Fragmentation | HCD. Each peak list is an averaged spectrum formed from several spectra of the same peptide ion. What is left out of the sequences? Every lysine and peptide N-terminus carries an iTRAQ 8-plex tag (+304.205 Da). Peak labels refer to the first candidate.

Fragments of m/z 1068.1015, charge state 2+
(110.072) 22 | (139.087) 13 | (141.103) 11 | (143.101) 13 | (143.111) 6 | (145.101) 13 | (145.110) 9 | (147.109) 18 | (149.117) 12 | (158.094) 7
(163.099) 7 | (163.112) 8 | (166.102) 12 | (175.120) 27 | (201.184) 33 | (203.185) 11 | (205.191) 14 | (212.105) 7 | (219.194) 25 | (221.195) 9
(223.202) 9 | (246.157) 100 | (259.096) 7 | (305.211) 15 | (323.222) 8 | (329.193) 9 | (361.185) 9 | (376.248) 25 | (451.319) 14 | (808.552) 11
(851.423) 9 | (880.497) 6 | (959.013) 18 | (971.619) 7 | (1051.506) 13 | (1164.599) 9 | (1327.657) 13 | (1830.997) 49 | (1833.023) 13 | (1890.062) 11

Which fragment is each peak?
y1-NH3 158.094
y1 175.120
y2 246.157
tag ion 305.211
y3 361.185
b1 376.248
b2 808.552
y7 851.423
y12(2+) 880.497
b3 971.619
y9 1051.506
y10 1164.599
y11 1327.657
b11 1890.062

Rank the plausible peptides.
AKYIAETFLEDAR (confident)

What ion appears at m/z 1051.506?
The ion at m/z 1051.506 is y9, corresponding to the last 9 residues (AETFLEDAR), charge 1+.

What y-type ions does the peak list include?
y1, y2, y3, y7, y9, y10, y11 and y12.

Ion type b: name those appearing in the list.
b1, b2, b3 and b11.